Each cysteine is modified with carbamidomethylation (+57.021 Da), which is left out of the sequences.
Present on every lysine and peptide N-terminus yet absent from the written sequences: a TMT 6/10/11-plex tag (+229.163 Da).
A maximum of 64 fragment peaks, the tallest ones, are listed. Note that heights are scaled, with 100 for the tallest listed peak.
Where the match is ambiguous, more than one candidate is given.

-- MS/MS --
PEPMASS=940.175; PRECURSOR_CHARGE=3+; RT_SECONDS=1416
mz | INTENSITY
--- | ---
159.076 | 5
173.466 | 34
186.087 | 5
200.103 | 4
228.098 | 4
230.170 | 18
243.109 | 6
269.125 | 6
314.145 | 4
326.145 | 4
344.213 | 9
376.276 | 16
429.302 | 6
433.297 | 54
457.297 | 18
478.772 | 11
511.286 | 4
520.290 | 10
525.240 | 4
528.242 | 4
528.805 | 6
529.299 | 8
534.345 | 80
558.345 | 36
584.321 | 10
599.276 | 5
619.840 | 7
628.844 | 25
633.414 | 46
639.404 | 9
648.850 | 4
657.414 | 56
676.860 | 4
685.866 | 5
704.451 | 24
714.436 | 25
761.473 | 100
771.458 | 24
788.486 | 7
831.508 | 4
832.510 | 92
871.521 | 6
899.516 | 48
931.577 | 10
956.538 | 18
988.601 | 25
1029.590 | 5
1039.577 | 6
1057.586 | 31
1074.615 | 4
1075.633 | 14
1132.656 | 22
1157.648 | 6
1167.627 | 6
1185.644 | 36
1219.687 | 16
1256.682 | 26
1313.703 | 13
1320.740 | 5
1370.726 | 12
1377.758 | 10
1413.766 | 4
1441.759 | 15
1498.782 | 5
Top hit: NITVGGQGTQAGGAGTSGSGVAGAVTGK, high
PTMs: only the fixed ones
Elemental formula: C111[13C]8H202N34[15N]2O42
Theoretical neutral mass: 2817.4986 Da
Intensity explained: 85%
Backbone bonds with an ion: 27 of 27
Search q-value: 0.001
Species: Chaetomium thermophilum
Measured neutral mass: 2817.503 Da
Order not fixed by the main ion series: none
Assignments: y_1 (376.276), y_2 (433.297), y_3 (534.345), y_4 (633.414), y_5 (704.451), y_6 (761.473), y_7 (832.510), y_8 (931.577), y_9 (988.601), y_10 (1075.633), y_11 (1132.656), y_12 (1219.687), y_13 (1320.740), y_14 (1377.758), b_1 (344.213), b_2 (457.297), b_3 (558.345), b_4 (657.414), b_5 (714.436), b_6 (771.458), b_7 (899.516), b_8 (956.538), b_9 (1057.586), b_10 (1185.644), b_11 (1256.682), b_12 (1313.703), b_13 (1370.726), b_14 (1441.759), b_15 (1498.782), b_4-18 (639.404), b_9-18 (1039.577), b_10-18 (1167.627), a_2 (429.302), a_7 (871.521), a_9 (1029.590), a_10 (1157.648), a_14 (1413.766), int GT (159.076), int GQ (186.087), int QA (200.103), int GGQ (243.109), int QAGG (314.145), whole tag (230.170)

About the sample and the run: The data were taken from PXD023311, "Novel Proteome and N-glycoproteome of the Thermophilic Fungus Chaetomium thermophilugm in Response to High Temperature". Taxonomy: Thermochaetoides thermophila. Sample conditions: strain: CGMCC 3.17990; material: mycelium; medium: CCM medium; time: 3 days growth; temperature: 30, 50 and 55 °C mixed in one TMT set; fraction: 4. Digestion protease: trypsin. Spectra were recorded on Q Exactive Plus using HCD fragmentation.